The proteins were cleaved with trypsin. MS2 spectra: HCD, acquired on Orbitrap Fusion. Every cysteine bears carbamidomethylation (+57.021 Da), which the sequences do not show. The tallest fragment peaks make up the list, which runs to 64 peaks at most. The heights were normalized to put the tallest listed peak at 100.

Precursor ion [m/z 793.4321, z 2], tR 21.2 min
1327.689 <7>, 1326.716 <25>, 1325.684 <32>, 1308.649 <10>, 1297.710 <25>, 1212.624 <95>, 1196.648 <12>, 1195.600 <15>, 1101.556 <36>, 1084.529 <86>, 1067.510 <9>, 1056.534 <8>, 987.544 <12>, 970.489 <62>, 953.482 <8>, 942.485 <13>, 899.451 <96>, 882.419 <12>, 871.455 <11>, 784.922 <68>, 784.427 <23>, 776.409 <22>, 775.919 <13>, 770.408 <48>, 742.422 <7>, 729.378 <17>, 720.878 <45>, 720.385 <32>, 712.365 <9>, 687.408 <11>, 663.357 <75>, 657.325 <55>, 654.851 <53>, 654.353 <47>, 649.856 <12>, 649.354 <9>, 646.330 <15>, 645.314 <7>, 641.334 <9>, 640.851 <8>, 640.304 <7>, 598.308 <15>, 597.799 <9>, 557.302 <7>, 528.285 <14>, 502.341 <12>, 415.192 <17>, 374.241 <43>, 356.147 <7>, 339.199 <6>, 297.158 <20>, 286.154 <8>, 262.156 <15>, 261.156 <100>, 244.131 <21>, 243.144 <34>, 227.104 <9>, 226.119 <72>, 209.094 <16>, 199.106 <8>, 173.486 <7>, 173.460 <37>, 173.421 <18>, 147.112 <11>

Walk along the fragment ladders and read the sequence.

The precursor, m/z 793.4321 with charge state 2+, has neutral mass 1584.850 Da.

y series, C-terminal end first, starting from the mass of water plus a proton (19.018):
y1 147.112: +128.094 = K
y2 261.156: +114.044 = N
y3 374.241: +113.085 = L/I
y4 502.341: +128.100 = K
y6 687.408: +185.067 = tentatively A + N, or G + Q, order unknown
From the last y ion up to MH+: 898.45 = residues left unassigned

Starting from a proton (1.007), the b series reads from the N-terminus:
b2 286.154: +285.147 = tentatively E + R, or V + W, order unknown
b3 415.192: +129.038 = E
b4 528.285: +113.093 = L/I
b5 657.325: +129.040 = E
b6 770.408: +113.083 = L/I
b7 899.451: +129.043 = E
b8 970.489: +71.038 = A
b9 1084.529: +114.040 = N
b10 1212.624: +128.095 = K
What is left from the last b ion to MH+ less water: 355.22 = residues left unassigned

Putting the steps together: {285.147}ELELEANKLNK. This is not a full sequence. L is written for L/I.

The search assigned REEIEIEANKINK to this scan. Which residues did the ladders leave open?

RE accounts for the 285.147 gap (calc. 285.144).
Calculated mass 1584.847 Da; observed 1584.850 Da.

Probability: 99%
Annotated peaks: 147.11: y(1); 243.14: y(2)-H2O; 244.13: y(2)-NH3; 261.16: y(2); 286.15: b(2); 374.24: y(3); 415.19: b(3); 502.34: y(4); 528.29: b(4); 597.80: b(10)-H2O++; 598.31: b(10)-NH3++; 640.30: b(5)-NH3; 654.35: b(11)-H2O++; 654.85: b(11)-NH3++; 657.33: b(5); 663.36: b(11)++; 687.41: y(6); 720.39: b(12)++; 770.41: b(6); 784.43: prec-H2O++; 784.92: prec-NH3++; 871.46: a(7); 882.42: b(7)-NH3; 899.45: b(7); 970.49: b(8); 1056.53: a(9); 1067.51: b(9)-NH3; 1084.53: b(9); 1195.60: b(10)-NH3; 1212.62: b(10); 1297.71: a(11); 1325.68: b(11)